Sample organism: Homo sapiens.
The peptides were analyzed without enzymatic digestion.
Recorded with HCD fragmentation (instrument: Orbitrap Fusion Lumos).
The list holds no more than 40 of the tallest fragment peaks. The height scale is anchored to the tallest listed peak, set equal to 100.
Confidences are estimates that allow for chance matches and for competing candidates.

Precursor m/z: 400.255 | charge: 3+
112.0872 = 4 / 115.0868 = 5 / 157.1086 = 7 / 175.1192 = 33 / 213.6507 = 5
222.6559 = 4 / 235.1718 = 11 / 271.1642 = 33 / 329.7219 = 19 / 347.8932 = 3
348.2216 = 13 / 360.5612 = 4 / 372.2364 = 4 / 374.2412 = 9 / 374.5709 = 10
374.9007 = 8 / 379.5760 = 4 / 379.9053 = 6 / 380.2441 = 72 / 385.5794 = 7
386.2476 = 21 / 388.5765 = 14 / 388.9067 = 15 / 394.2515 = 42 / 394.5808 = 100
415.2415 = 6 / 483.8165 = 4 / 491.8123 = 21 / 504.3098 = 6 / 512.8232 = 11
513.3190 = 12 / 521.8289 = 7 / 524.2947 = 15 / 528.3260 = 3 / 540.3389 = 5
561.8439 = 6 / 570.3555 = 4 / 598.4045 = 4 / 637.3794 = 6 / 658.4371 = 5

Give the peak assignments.
175.12 -> y1; 658.44 -> y5; 329.72 -> y5^2; 521.83 -> y8^2; 348.22 -> y8^3; 213.65 -> b3^2; 271.16 -> b4^2; 512.82 -> b8^2; 157.11 -> y1-H2O; 415.24 -> y3-NH3; 528.33 -> y4-NH3; 513.32 -> y8-NH3^2; 524.29 -> b4-NH3; 637.38 -> b5-NH3; 504.31 -> b8-NH3^2; 394.25 -> p-H2O^3; 394.58 -> p-NH3^3; 112.09 -> Imm-R-NH3

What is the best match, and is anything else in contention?
1) RLRDLLTRR: very strong